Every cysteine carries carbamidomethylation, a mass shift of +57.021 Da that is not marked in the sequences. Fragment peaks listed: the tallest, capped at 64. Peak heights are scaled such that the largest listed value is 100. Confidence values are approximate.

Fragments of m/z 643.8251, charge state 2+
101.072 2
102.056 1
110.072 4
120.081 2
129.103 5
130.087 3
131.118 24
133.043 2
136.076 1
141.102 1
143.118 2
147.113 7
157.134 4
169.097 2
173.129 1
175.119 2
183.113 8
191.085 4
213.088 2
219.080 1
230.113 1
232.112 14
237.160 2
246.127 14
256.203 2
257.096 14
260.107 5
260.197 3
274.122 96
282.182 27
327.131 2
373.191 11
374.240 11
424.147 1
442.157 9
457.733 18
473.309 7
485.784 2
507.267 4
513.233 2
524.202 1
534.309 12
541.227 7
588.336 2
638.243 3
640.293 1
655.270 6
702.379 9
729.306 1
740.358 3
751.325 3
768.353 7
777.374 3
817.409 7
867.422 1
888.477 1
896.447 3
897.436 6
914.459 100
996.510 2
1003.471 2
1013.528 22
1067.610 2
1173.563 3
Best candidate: ICVPDNDVNLK (firm)
Theoretical neutral mass: 1285.6336 Da | Error: +1.6 ppm | Share of listed intensity explained: 71% | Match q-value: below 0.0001 | Protein: UDP-N-acetylmuramate--L-alanyl-gamma-D-glutamyl-meso-2,6-diaminoheptandioate ligase (mpl, A0A6L9JSV4) | Taxon: Photorhabdus laumondii | Precursor neutral mass: 1285.636 Da | Stretches of unproven order: none
Assigned peaks:
101.072 2 ?
102.056 1 ?
110.072 4 ?
120.081 2 ?
129.103 5 y1-H2O
130.087 3 y1-NH3
131.118 24 ?
133.043 2 immonium C(cam)
136.076 1 ?
141.102 1 ?
143.118 2 ?
147.113 7 y1
157.134 4 ?
169.097 2 ?
173.129 1 ?
175.119 2 ?
183.113 8 ?
191.085 4 ?
213.088 2 PD internal
219.080 1 ?
230.113 1 ?
232.112 14 CV-CO internal
237.160 2 ?
246.127 14 a2
256.203 2 ?
257.096 14 ?
260.107 5 CV internal
260.197 3 y2
274.122 96 b2
282.182 27 ?
327.131 2 PDN internal
373.191 11 b3
374.240 11 y3
424.147 1 ?
442.157 9 PDND internal
457.733 18 y8(2+)
473.309 7 y4
485.784 2 ?
507.267 4 y9(2+)
513.233 2 ?
524.202 1 ?
534.309 12 ?
541.227 7 PDNDV internal
588.336 2 y5
638.243 3 ?
640.293 1 ?
655.270 6 PDNDVN internal
702.379 9 y6
729.306 1 ?
740.358 3 ?
751.325 3 ?
768.353 7 ?
777.374 3 ?
817.409 7 y7
867.422 1 ?
888.477 1 ?
896.447 3 y8-H2O
897.436 6 y8-NH3
914.459 100 y8
996.510 2 y9-NH3
1003.471 2 ?
1013.528 22 y9
1067.610 2 ?
1173.563 3 y10

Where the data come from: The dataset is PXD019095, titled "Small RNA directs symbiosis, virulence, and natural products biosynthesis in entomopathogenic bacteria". The sample originates from Photorhabdus laumondii. Protease used: trypsin. Run on Q Exactive.